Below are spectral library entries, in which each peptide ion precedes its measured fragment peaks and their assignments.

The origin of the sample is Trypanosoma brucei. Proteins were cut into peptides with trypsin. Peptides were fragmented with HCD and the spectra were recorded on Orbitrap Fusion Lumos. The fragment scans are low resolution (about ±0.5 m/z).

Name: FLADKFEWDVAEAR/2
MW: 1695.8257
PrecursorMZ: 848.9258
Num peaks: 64
147.13 20
159.07 24 Imm-W
169.12 17
173.11 20
175.10 25 y1
185.14 16
187.11 17
201.16 15
215.21 15
226.16 20
227.11 17
228.16 16
233.20 46 a2
242.12 16
243.14 16
244.19 27
246.17 27 y2
261.16 41 b2
262.15 15
300.21 15
314.17 100 b3-H2O
315.21 21
327.22 14
328.22 15
329.24 15
333.18 18
375.33 15 y3
399.21 16
427.25 54
446.28 15 y4
498.28 16
510.23 18
528.25 32
545.40 35 y5
546.36 14 y5 M+1
560.34 14
567.31 17
604.26 16
606.20 16
625.57 21
632.24 15
642.40 17 y6-H2O
650.24 31
660.33 30 y6
668.29 16
677.17 15
678.24 30
694.39 15 a6
696.24 24
706.29 14
722.26 20
724.36 14
784.47 14
830.59 15
831.47 17
846.50 36 y7
975.53 44 y8
1122.60 71 y9
1123.60 34 y9 M+1
1250.70 14 y10
1365.72 17 y11
1436.78 20 y12
1437.79 14 y12 M+1
1442.82 14
Conf.: firm, 99%

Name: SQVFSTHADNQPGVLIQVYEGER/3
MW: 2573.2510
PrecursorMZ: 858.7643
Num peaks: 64
169.16 17
175.22 19 y1
181.14 12 y3²⁺
199.19 19 b2-NH3
216.15 76 b2
226.26 27
254.26 31
270.24 15
315.24 27 b3
331.26 12
361.28 30 y3
367.29 25
385.26 13
431.82 15
490.30 19 y4
544.37 15 b10²⁺
599.54 12 b11-H2O²⁺
608.42 22 b11²⁺
653.42 59 y5
654.40 19 y5 M+1
659.46 13
676.67 13
677.49 15
680.44 14 y12²⁺
685.60 28 b13²⁺
705.33 12 y19³⁺
713.36 14
734.83 14 b14²⁺
735.60 14
752.51 56 y6
753.49 20 y6 M+1
754.49 15
759.44 12 a7
787.41 20 b7 or y21³⁺
795.60 34
805.35 13
841.41 18 b8-NH3
845.52 15
863.49 22 y7-NH3
880.57 100 y7
881.54 41 y7 M+1
901.54 18
973.55 13 b9
993.63 82 y8
994.63 43 y8 M+1
995.64 13
1000.53 15
1087.65 19 b10
1088.62 13
1106.71 78 y9
1107.68 48
1108.67 15
1187.70 13 y10-H2O
1188.73 13
1198.64 13 b11-NH3
1205.75 13 y10
1215.62 74 b11
1216.60 46 b11 M+1
1217.62 17
1262.79 18 y11
1359.83 55 y12
1360.80 41 y12 M+1
1361.82 14
1468.77 15 b14
Conf.: firm, 99%

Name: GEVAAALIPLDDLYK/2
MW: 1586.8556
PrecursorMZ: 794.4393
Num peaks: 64
136.10 7 Imm-Y
147.11 9 y1
159.08 14 a2
171.11 8
183.16 10
187.13 35 b2
211.16 10
213.12 8
214.12 14
229.18 7
242.17 10
256.17 10
258.12 16 a3
268.17 7 b3-H2O
286.16 35 b3
299.17 10
310.21 12 y2
311.18 7
312.12 11
313.17 8
326.18 20
327.20 18
329.20 18 a4
344.17 11
355.19 7
357.18 17 b4
383.22 13
400.23 20 a5
423.24 16 y3
424.26 8
425.24 7
428.23 16 b5
441.21 44
442.19 17
471.25 7 a6
496.28 11
499.27 20 b6
513.31 8
526.30 18
527.28 8
538.32 19 y4
539.37 7 y4 M+1
554.30 32
555.26 12
567.35 7
612.36 12 b7
653.31 16 y5
667.36 9
689.38 12
717.36 14
718.35 7
777.47 8
845.47 8 y7-H2O
863.53 100 y7
864.51 50 y7 M+1
865.51 10
976.53 26 y8
977.57 18 y8 M+1
978.63 7
1089.63 14 y9
1090.69 10 y9 M+1
1160.70 13 y10
1161.67 10 y10 M+1
1232.77 7
Conf.: firm, 99%

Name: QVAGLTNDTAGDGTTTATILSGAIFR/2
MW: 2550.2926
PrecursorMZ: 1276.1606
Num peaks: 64
175.15 21 y1
183.07 12
200.10 31 a2
228.16 23 b2
282.17 21 b3-NH3
299.23 14 b3
322.16 21 y2
331.12 17
338.21 15 b4-H2O
339.19 43 b4-NH3
343.18 13
356.23 18 b4
424.22 17
435.32 20 y3
441.27 14
452.30 22 b5-NH3
453.24 15
469.37 15 b5
553.39 35 b6-NH3
554.26 13 b6-NH3 M+1
563.34 36 y5
572.33 14
650.39 70 y6
651.33 26 y6 M+1
763.50 86 y7
764.39 37 y7 M+1
876.59 41 y8
877.47 14 y8 M+1
883.43 15 b9-NH3
977.65 44 y9
978.64 25 y9 M+1
1017.65 12
1048.71 33 y10
1049.68 16 y10 M+1
1125.60 13 b12-H2O
1149.80 33 y11
1150.71 20 y11 M+1
1250.81 49 y12
1251.86 34 y12 M+1
1258.49 19
1259.34 17
1267.43 54 precursor-H2O²⁺
1268.25 19
1351.89 12 y13
1352.87 15
1408.88 92 y14
1409.87 72 y14 M+1
1410.87 15
1523.94 26 y15
1524.91 20 y15 M+1
1563.86 16 y16-NH3
1580.92 100 y16
1581.93 87 y16 M+1
1582.88 23
1651.99 46 y17
1652.96 50 y17 M+1
1653.99 15
1753.01 40 y18
1753.96 43 y18 M+1
1755.00 22
1868.06 19 y19
1869.00 16 y19 M+1
1982.07 22 y20
1983.13 20 y20 M+1
Conf.: firm, 99%